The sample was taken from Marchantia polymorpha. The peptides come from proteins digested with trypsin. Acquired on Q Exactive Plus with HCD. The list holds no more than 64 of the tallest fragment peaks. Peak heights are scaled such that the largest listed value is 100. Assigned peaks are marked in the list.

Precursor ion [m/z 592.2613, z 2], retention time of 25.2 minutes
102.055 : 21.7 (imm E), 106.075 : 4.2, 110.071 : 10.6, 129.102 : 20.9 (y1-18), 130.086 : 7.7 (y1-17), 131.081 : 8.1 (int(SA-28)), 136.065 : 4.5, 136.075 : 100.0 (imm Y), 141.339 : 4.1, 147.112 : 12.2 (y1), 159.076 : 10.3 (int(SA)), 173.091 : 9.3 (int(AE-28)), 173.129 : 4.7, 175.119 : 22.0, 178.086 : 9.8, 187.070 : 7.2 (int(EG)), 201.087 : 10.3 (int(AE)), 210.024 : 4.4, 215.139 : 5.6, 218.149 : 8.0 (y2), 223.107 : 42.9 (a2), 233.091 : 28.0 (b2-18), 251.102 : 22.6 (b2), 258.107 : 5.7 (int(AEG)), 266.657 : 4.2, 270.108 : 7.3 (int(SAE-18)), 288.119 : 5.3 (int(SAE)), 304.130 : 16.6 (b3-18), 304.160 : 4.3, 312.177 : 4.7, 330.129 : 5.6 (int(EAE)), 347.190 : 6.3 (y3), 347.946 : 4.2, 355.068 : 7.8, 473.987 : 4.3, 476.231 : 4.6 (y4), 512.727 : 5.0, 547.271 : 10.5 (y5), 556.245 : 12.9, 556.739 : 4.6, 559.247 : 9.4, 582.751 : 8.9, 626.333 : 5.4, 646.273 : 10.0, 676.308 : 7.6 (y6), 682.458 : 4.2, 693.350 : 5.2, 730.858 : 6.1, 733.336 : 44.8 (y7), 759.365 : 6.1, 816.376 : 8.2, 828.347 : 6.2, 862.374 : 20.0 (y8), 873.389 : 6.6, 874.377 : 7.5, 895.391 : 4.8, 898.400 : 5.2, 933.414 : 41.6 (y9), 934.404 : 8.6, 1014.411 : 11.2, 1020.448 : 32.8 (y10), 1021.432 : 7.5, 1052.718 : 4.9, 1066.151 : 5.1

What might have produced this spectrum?
YSAEGEAEEAK (confidence 0.99)